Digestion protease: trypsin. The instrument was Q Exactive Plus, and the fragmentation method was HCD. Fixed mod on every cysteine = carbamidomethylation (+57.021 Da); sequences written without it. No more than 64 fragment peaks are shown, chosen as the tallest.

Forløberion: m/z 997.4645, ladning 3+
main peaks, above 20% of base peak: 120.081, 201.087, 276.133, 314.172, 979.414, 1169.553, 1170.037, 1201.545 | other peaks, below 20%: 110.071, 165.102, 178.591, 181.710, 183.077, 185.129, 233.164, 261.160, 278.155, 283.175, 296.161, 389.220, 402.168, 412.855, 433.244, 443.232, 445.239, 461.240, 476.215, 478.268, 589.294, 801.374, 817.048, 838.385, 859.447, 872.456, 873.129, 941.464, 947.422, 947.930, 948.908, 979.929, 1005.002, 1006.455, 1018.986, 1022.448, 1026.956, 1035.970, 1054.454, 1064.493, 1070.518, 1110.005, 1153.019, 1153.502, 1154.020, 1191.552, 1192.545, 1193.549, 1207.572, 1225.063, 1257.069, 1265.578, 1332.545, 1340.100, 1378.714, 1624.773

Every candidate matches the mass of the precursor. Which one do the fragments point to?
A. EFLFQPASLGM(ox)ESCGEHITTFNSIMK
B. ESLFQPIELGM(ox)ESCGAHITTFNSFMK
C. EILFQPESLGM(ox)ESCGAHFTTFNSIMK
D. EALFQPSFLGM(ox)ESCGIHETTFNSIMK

Pick D, EALFQPSFLGM(ox)ESCGIHETTFNSIMK. For the b and y ions, the match counts are 7 for A, 2 for B, 4 for C and 16 for D.

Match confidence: 99%
Peak annotations: 110.071 -> immonium H | 120.081 -> immonium F | 183.077 -> b2-H2O | 185.129 -> internal AL | 201.087 -> b2 | 233.164 -> internal LF-CO | 261.160 -> internal LF | 276.133 -> internal FQ | 278.155 -> y2 | 296.161 -> b3-H2O | 314.172 -> b3 | 389.220 -> internal LFQ | 433.244 -> a4 | 443.232 -> b4-H2O | 461.240 -> b4 | 478.268 -> y4 | 589.294 -> b5 | 941.464 -> y8 | 947.422 -> y17-CH4SO++ | 947.930 -> y17-CH4SO++ isotope | 979.414 -> y17++ | 1026.956 -> y18-H2O++ | 1035.970 -> y18++ | 1070.518 -> y9 | 1153.019 -> y20++ | 1169.553 -> y21-CH4SO++ | 1192.545 -> y21-H2O++ | 1201.545 -> y21++ | 1207.572 -> y10 | 1257.069 -> b22++ | 1265.578 -> y22++ | 1624.773 -> y14